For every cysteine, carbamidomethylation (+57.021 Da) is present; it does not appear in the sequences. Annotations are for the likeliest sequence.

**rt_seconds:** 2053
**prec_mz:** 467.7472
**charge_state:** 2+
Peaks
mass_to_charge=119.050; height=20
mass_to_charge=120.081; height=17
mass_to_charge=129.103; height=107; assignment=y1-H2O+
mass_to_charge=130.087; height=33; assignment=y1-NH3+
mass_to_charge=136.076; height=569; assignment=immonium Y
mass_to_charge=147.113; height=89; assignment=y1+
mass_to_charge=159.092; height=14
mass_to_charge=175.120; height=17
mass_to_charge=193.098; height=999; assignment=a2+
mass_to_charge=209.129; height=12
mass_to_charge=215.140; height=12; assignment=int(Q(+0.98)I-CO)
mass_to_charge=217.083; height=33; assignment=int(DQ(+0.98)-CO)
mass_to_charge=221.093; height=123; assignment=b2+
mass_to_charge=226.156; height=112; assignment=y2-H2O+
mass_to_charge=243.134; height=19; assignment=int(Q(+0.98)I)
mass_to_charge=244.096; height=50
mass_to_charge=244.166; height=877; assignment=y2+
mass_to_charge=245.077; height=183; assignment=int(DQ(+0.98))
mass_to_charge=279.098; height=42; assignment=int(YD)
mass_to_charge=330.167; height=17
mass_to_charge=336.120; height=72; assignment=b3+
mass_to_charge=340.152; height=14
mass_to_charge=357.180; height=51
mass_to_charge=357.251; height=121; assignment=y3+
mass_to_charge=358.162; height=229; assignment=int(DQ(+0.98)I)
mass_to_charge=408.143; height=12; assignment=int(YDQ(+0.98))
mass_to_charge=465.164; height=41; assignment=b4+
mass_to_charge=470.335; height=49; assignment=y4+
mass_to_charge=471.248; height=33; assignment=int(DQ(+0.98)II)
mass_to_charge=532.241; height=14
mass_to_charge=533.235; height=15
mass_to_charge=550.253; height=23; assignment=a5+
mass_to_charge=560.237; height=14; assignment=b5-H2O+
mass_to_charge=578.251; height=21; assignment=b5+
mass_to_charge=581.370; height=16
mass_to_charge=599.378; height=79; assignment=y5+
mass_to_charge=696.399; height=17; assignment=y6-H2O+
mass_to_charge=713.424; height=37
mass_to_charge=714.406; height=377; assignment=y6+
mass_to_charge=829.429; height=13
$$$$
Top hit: GYDQ(+0.98)IIPK, 0.99
Molecular formula: C43H67N9O14
Mass error: -1.0 ppm
Cleavages seen: 6 of 7
Organism: Homo sapiens
Measured neutral mass: 933.480 Da

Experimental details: The sample originates from Homo sapiens. Protease: trypsin. Fragmentation used: HCD.